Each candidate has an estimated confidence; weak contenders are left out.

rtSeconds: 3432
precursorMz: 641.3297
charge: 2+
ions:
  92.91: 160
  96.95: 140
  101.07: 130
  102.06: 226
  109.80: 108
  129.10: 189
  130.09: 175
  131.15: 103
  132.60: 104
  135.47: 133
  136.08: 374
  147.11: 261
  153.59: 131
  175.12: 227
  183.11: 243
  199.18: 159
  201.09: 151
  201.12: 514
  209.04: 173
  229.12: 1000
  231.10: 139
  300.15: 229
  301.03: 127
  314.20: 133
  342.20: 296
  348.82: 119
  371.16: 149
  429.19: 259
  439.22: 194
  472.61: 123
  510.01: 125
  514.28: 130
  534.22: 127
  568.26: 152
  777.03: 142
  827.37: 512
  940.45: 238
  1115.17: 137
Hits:
#1 IDIISATEYEK | firm, 99%
Modifications: none | Error: -4.0 ppm | Intensity explained: 55% | Bond coverage: 6 of 10 | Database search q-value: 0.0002 | Protein's organism: Nitrospira moscoviensis
Peak identities: 102.06: imm E, 129.10: y1-H2O, 130.09: y1-NH3, 136.08: imm Y, 147.11: y1, 201.12: a2, 229.12: b2, 231.10: int. TE, 314.20: a3, 342.20: b3, 439.22: y3, 568.26: y4, 827.37: y7, 940.45: y8

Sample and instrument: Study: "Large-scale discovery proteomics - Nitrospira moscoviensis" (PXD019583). This one is from Nitrospira moscoviensis. Enzyme used for proteolysis: trypsin. Note that the instrument was Q Exactive.